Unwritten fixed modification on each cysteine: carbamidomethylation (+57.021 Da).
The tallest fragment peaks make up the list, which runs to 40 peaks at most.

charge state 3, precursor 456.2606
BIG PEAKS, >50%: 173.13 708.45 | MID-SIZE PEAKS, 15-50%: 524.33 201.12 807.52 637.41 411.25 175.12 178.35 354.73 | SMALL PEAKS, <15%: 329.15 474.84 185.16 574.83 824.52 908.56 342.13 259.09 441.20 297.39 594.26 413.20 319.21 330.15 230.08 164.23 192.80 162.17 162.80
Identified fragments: 175.12 -> y1, 411.25 -> y3, 524.33 -> y4, 637.41 -> y5, 319.21 -> y5++, 708.45 -> y6, 354.73 -> y6++, 807.52 -> y7, 908.56 -> y8, 201.12 -> b2, 574.83 -> y10-H2O++, 441.20 -> b4-H2O, 173.13 -> a2, 259.09 -> int EE
Hits:
1. SLEETVAILHVR - 0.99
Modifications: none
Chemical formula: C60H103N17O19
Calculated mass: 1365.7616 Da
Error: -1.2 ppm
Explained intensity: 71%
Cleavages seen: 8 of 11
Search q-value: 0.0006
Neutral mass: 1365.760 Da
Specificity: one end was not made by the enzyme
Order taken from the database: S1-L2, H10-V11

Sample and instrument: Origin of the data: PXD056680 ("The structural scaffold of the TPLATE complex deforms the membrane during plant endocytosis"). This one is from Arabidopsis thaliana. Cleaved with trypsin.